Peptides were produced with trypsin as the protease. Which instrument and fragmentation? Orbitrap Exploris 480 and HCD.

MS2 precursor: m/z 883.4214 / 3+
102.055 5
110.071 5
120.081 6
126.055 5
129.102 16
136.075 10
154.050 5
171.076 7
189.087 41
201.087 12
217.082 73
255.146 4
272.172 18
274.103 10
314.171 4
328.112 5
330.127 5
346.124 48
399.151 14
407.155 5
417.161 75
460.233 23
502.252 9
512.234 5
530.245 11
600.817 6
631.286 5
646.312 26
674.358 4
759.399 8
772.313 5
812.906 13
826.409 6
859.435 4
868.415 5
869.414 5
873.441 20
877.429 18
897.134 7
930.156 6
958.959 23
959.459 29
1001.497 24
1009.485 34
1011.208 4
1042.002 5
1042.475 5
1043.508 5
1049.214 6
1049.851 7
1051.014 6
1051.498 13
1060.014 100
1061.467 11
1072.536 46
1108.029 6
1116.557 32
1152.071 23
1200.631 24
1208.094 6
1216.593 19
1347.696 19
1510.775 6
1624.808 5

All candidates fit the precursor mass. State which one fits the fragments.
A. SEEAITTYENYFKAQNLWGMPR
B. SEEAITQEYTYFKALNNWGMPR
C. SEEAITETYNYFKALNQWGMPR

Answer: A

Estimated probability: 99%
Peak labels:
y2 272.172
y4 460.233
y5 646.312
y6 759.399
y7 873.441
y8 1001.497
y9 1072.536
y10 1200.631
y10++ 600.817
y11 1347.696
y11++ 674.358
y12 1510.775
y13 1624.808
y13++ 812.906
y14++ 877.429
y15++ 958.959
y16++ 1009.485
y17++ 1060.014
y18++ 1116.557
y19++ 1152.071
y20++ 1216.593
b2 217.082
b3 346.124
b4 417.161
b5 530.245
y2-NH3 255.146
y14-H2O++ 868.415
y17-NH3++ 1051.498
y18-NH3++ 1108.029
b3-H2O 328.112
b4-H2O 399.151
b5-H2O 512.234
a2 189.087
a5 502.252
EA internal 201.087
EAI internal 314.171
EEA internal 330.127
YEN internal 407.155
imm E 102.055
imm F 120.081
imm Y 136.075
y15++ iso1 959.459